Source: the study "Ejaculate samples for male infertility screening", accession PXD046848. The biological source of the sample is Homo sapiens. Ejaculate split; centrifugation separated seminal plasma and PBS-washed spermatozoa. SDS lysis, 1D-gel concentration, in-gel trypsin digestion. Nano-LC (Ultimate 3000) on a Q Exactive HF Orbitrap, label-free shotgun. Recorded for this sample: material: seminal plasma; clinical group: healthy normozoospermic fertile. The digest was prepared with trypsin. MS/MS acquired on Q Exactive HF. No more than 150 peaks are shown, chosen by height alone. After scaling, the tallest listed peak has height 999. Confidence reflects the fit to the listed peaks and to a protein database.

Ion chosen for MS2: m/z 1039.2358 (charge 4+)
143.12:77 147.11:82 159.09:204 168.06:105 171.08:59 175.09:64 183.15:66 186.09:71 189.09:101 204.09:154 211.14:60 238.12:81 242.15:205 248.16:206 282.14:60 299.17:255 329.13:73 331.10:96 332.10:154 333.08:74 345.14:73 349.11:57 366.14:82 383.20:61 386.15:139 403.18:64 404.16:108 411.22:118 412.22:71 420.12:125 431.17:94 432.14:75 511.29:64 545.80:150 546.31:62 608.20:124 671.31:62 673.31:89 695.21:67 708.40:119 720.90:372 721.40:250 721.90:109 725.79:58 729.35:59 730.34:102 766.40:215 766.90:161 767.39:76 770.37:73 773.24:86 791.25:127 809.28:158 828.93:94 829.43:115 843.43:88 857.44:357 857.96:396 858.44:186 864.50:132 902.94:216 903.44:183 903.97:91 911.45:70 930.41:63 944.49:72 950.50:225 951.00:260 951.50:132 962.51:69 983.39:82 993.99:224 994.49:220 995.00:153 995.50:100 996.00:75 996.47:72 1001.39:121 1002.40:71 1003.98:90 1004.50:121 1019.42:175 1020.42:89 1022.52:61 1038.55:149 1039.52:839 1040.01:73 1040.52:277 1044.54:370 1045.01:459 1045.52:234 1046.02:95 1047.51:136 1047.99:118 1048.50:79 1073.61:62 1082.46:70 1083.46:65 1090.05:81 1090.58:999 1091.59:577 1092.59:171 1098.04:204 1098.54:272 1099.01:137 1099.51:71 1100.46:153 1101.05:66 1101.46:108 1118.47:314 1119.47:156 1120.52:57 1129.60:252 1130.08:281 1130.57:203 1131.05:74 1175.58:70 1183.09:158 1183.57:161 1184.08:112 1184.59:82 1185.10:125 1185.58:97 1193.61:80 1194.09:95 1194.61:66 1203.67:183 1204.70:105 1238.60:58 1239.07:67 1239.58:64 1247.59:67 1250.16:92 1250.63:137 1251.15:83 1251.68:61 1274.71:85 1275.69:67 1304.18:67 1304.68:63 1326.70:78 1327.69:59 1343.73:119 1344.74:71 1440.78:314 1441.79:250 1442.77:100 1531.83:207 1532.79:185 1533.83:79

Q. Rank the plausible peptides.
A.
1) STC(cam)SGDSGGPLVC(cam)NGVLQGITSW(ox)GSEPC(cam)ALPERPSLYTK	90%

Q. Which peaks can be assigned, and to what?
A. y9 = 1090.58, y9 13C = 1091.59, b12 = 1118.47, y19^2 13C = 1098.54, LQG internal = 299.17, y16^2 = 902.94, y13^2 = 766.40, y2 = 248.16, y19^2 = 1098.04, immonium W = 159.09, y10 = 1203.67, y16^2 13C = 903.44, b11 = 1019.42, y9 13C2 = 1092.59, y13^2 13C = 766.90, b9 = 809.28, y21^2 = 1183.09, b12 13C = 1119.47, C(cam)NG internal = 332.10, b12-H2O = 1100.46, y9^2 = 545.80, y18^2 = 1047.51, y7 = 864.50, b9-H2O = 791.25, C(cam)SGD internal = 420.12, b6 = 608.20, b11-H2O = 1001.39, y6 = 708.40, y3 = 411.22, b12-H2O 13C = 1101.46, b2 = 189.09, b3-H2O = 331.10, VC(cam)NG internal = 431.17, y17^2 = 1003.98, b11 13C = 1020.42, y11 = 1274.71, y1 = 147.11, y13^2 13C2 = 767.39, PC(cam)A internal = 329.13, y9^2 13C = 546.31, b2-H2O = 171.08, y22-NH3^2 = 1238.60

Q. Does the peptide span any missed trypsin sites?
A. None.

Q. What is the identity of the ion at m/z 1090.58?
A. m/z 1090.58 represents y9, namely the last 9 residues (PERPSLYTK), charge 1+.